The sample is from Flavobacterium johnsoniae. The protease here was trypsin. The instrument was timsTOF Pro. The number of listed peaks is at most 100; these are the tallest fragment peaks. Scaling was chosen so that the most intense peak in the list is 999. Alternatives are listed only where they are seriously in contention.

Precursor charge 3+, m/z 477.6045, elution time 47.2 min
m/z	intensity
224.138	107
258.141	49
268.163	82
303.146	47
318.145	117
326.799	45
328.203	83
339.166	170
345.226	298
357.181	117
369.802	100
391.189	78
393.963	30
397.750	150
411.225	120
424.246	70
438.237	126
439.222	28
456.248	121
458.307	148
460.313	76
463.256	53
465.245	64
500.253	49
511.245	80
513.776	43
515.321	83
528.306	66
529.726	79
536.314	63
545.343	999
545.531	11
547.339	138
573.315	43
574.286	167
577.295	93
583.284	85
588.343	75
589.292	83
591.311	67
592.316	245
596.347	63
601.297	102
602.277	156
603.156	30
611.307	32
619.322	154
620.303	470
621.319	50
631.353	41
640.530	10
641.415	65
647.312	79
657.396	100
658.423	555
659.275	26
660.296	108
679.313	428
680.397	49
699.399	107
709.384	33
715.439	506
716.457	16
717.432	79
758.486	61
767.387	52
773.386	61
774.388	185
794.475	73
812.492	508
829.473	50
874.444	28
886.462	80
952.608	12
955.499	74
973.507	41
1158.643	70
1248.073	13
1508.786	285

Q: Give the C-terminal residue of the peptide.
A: Arginine, i.e. R.

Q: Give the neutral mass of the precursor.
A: 1429.792 Da = 3 × (m/z − 1.00728).

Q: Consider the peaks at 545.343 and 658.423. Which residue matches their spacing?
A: Gap: 113.080 | Match: leucine or isoleucine (L/I) | Residue mass: 113.084

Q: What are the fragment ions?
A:
y5 545.343
y6 658.423
y8 812.492
y7 715.439
y3 345.226
b3-H2O 339.166
b5-NH3 602.277
y8-H2O++ 397.750
y4 458.307
b4-H2O 438.237
b4 456.248
int. YPG 318.145
b3 357.181
b2-H2O 224.138
b5-H2O 601.297
y3-NH3 328.203
b8 886.462
b9-H2O 955.499
y8-H2O 794.475
y5-NH3 528.306
b7 773.386
b9 973.507
b4-NH3 439.222

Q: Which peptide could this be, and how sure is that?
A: QLDVYPGLSLGLR 99%